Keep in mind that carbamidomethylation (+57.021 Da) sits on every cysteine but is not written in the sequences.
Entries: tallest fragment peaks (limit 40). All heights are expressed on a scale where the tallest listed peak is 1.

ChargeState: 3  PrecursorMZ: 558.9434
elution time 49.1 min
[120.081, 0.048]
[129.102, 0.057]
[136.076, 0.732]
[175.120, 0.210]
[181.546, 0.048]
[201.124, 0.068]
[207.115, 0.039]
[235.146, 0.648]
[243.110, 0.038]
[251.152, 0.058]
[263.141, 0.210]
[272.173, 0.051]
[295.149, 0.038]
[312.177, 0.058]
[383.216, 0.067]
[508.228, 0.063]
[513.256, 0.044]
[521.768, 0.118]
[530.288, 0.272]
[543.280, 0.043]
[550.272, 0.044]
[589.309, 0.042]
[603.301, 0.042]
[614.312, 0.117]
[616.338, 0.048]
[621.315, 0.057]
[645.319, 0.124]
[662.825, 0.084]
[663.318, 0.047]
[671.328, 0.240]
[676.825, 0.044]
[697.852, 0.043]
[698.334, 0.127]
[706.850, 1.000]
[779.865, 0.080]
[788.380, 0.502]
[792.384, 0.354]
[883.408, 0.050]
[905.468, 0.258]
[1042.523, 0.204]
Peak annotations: 175.12 is y1, 312.18 is y2, 383.22 is y3, 530.29 is y4, 645.32 is y5, 792.38 is y6, 905.47 is y7, 1042.52 is y8, 521.77 is y8^2+, 614.31 is y10^2+, 671.33 is y11^2+, 706.85 is y12^2+, 788.38 is y13^2+, 263.14 is b2, 295.15 is y2-NH3, 513.26 is y4-NH3, 662.83 is y11-NH3^2+, 697.85 is y12-H2O^2+, 698.33 is y12-NH3^2+, 779.87 is y13-NH3^2+, 235.15 is a2, 243.11 is int. ANG, 251.15 is int. HL, 120.08 is imm F, 136.08 is imm Y
Possible peptides:
#1 VYANGQHLFDFAHR, 0.99
Calculated mass: 1673.8063 Da
Intensity explained: 88%
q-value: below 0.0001
Protein: Galectin-4 (LGALS4, P56470)
Position in protein: 287-300
Neutral mass: 1673.808 Da

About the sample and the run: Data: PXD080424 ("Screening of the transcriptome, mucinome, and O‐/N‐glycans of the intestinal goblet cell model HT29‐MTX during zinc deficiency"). Organism(s): Homo sapiens. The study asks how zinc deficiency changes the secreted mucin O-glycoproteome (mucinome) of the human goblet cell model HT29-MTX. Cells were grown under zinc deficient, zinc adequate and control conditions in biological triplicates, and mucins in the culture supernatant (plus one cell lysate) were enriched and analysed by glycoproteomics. The proteins underwent trypsin digestion. Fragmentation by HCD; spectra measured on Orbitrap Eclipse.